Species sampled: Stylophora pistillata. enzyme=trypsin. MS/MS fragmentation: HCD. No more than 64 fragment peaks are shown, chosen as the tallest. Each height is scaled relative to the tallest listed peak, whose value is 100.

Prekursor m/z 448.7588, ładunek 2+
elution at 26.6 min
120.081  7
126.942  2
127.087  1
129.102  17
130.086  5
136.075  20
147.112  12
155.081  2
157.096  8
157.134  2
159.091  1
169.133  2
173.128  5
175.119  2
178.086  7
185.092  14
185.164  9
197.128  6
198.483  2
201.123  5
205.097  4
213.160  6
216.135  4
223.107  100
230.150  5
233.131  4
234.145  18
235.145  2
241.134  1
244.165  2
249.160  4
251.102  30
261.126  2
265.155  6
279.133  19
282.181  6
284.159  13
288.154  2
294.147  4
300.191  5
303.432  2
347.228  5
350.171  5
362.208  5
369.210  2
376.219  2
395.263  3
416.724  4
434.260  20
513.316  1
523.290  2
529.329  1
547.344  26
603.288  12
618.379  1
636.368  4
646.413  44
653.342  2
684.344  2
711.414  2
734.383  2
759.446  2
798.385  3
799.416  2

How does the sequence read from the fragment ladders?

Precursor: m/z 448.7588; charge: 2+; neutral mass: 895.503 Da.

We read the y series from the C-terminus, starting from water plus a proton (19.018):
y1 147.112: +128.094 = K
y2 234.145: +87.033 = S
y3 347.228: +113.083 = L/I
y4 434.260: +87.032 = S
y5 547.344: +113.084 = L/I
y6 646.413: +99.069 = V
End of the y ladder to MH+: 250.10 = perhaps S + Y (order unknown)

For the b series, read from the N-terminus and start from a proton (1.007):
b2 251.102: +250.095 = perhaps S + Y (order unknown)
b3 350.171: +99.069 = V

Putting the steps together: [gap 250.095]VLSLSK. This is not a full sequence. Leu and Ile weigh the same, so both are written L.

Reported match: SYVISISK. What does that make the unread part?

Gap 250.095 -> SY (250.095)
The whole peptide comes to 895.501 Da, against 895.503 measured.

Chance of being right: 99%
Interpreted peaks: [(223.107, "a2"), (646.413, "y6"), (251.102, "b2"), (547.344, "y5"), (136.075, "Imm-Y"), (434.260, "y4"), (234.145, "y2"), (129.102, "y1-H2O"), (147.112, "y1"), (185.164, "internal VI-CO"), (213.160, "internal VI"), (282.181, "internal VIS-H2O"), (350.171, "b3"), (347.228, "y3"), (130.086, "y1-NH3"), (173.128, "internal IS-CO"), (300.191, "internal VIS"), (201.123, "internal IS"), (216.135, "y2-H2O"), (288.154, "internal SIS"), (376.219, "internal YVI"), (529.329, "y5-H2O")]